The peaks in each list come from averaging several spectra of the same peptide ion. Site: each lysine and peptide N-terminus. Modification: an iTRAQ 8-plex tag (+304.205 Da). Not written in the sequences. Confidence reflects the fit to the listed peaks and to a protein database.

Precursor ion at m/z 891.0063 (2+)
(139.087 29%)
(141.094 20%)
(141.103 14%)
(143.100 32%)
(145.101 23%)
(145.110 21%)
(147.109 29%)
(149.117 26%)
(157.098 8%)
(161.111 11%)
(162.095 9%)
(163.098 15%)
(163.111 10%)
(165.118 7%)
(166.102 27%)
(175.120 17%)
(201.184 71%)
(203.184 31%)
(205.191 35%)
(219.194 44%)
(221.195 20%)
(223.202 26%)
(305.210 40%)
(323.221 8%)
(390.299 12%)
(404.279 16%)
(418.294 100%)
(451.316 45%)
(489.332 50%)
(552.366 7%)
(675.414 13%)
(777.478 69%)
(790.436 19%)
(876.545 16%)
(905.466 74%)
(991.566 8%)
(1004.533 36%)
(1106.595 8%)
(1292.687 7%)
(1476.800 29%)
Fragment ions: 451.316: y1 +K, 552.366: y2 +T, 777.478: y5 +PAG, 876.545: y6 +V, 991.566: y7 +D, 1106.595: y8 +D, 1292.687: y9 +W, 418.294: b1 +L, 489.332: b2 +A, 675.414: b3 +W, 790.436: b4 +D, 905.466: b5 +D, 1004.533: b6 +V, 390.299: a1, 305.210: tag ion
Candidate: LAWDDVPAGTK, 99%
Modifications: only the fixed ones
Monoisotopic mass: 1779.9981 Da
Share of listed intensity explained: 47%
From protein: UPF0098 protein YbhB (ybhB, P12994)
Position in protein: 34-44

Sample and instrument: The sample is from Escherichia coli. Dissociation method: HCD.